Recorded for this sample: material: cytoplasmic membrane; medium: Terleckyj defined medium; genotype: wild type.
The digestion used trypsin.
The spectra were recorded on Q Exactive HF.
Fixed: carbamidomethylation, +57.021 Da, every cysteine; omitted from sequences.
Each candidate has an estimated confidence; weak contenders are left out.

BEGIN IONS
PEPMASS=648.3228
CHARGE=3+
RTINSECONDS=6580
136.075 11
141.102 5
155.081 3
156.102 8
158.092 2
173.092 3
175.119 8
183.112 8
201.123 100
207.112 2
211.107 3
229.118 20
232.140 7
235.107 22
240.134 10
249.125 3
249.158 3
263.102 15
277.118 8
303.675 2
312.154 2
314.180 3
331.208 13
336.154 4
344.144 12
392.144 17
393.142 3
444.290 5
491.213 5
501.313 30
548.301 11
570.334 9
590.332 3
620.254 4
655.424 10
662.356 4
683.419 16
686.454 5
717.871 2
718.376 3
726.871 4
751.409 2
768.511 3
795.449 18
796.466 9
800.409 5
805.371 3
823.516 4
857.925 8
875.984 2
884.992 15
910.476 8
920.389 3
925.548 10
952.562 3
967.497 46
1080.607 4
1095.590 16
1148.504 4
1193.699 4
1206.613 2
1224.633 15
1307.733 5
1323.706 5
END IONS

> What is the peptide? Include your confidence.
DIDFEVEKGDFFGIVGR
Estimated confidence: very strong, 99%

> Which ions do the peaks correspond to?
158.092 (y1-NH3), 175.119 (y1), 201.123 (a2), 211.107 (b2-H2O), 229.118 (b2), 232.140 (y2), 235.107 (int. DF-CO), 249.125 (int. FE-CO), 263.102 (int. DF), 277.118 (int. FE), 314.180 (y3-NH3), 331.208 (y3), 344.144 (b3), 392.144 (int. DFE), 444.290 (y4), 491.213 (b4), 501.313 (y5), 548.301 (y10^2), 620.254 (b5), 662.356 (y12^2), 717.871 (y13-H2O^2), 718.376 (y13-H2O^2 iso1), 726.871 (y13^2), 795.449 (y7), 800.409 (y14^2), 857.925 (y15^2), 910.476 (y8), 967.497 (y9), 1095.590 (y10), 1148.504 (b10), 1206.613 (y11-H2O), 1224.633 (y11), 1323.706 (y12)
Apparently also in the isolation window: VRLSNLIEVTAYIPGIGHNLQEHSVVLIR (5+, m/z 648.97): 570.334 (b5), 683.419 (b6), 686.454 (y6), 823.516 (y7), 925.548 (b8), 1080.607 (y9), 1193.699 (y10), 1307.733 (y11)